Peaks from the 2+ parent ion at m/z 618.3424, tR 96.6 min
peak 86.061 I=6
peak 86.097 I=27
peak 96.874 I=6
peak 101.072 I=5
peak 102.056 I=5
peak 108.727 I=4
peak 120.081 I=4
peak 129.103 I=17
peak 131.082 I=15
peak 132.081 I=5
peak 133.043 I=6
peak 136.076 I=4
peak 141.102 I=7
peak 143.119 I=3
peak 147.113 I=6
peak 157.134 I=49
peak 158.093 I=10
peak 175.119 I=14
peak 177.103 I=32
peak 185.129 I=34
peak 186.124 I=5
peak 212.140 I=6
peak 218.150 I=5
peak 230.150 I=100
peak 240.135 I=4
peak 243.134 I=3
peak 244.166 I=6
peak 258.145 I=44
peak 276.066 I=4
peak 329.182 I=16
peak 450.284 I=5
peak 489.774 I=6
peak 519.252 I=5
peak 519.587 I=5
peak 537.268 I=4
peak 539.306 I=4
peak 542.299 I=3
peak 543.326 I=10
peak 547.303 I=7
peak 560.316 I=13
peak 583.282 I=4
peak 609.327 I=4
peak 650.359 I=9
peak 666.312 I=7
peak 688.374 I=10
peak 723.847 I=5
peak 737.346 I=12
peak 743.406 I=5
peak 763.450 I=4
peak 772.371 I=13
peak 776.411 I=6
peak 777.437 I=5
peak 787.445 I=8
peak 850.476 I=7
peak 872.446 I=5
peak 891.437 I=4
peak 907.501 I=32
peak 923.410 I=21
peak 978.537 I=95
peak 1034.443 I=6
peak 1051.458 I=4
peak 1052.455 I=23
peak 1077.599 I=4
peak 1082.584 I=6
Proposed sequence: (cam)-TVAGSIAEFKR
Match probability: 0.70
Observed mass: 1234.670 Da
Peak annotations:
a2: 230.150
y9: 978.537
internal IA-CO: 157.134
b2: 258.145
internal IA: 185.129
y8: 907.501
imm(L/I): 86.097
b3: 329.182
a1: 131.082
y1: 175.119
y1-NH3: 158.093
y5: 650.359
y7: 850.476
y9++: 489.774
y3: 450.284
imm(E): 102.056
y10++: 539.306
y10: 1077.599
y6: 763.450
p-H2O++: 609.327
imm(F): 120.081
b2-H2O: 240.135

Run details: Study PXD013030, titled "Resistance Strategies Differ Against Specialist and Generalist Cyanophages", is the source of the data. Sample conditions: organism: Synechococcus; treatment: cyanophage infection. Peptides were produced with trypsin as the protease. MS2 spectra: HCD, acquired on Q Exactive.